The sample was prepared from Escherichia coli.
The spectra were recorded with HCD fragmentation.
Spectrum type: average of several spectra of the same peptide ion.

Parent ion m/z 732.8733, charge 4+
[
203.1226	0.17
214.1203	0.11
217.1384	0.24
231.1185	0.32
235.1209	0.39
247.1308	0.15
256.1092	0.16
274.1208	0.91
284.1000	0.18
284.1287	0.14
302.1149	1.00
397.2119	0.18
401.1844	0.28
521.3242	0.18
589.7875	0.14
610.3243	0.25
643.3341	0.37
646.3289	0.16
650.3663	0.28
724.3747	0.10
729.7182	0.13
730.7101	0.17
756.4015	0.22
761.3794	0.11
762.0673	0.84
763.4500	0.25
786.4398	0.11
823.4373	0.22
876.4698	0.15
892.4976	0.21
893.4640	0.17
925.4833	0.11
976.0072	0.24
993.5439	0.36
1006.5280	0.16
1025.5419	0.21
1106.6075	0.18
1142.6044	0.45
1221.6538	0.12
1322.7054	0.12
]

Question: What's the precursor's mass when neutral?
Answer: From (m/z − 1.00728) × 4 we get 2927.464 Da.

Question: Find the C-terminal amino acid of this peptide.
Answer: K = lysine.

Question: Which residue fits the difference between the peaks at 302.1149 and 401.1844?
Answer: The observed gap, 99.0695, agrees with the residue mass of valine (V), 99.0684.

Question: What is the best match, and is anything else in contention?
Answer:
* N[Deamidated]WVMIPHVTHFDKTDITELEAFRK 99%

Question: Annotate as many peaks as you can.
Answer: 203.1226 -> internal VM-CO, 231.1185 -> internal VM, 235.1209 -> internal PH, 274.1208 -> a2, 302.1149 -> b2, 401.1844 -> b3, 521.3242 -> y4, 650.3663 -> y5, 729.7182 -> y18+++, 762.0673 -> y19+++, 763.4500 -> y6, 876.4698 -> y22+++, 892.4976 -> y7, 925.4833 -> y15++, 976.0072 -> y16++, 993.5439 -> y8, 1025.5419 -> y17++, 1142.6044 -> y19++, 1221.6538 -> y10, 1322.7054 -> y11

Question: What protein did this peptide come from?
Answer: Dihydrolipoyllysine-residue acetyltransferase component of pyruvate dehydrogenase complex (aceF, P06959), residues 419 to 442.

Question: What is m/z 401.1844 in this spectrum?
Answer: The annotation at m/z 401.1844 is b3, which stands for the first 3 residues (NWV), charge 1+.

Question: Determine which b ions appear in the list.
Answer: b2 and b3.

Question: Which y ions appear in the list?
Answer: y4, y5, y6, y7, y8, y10, y11, y15, y16, y17, y18, y19 and y22.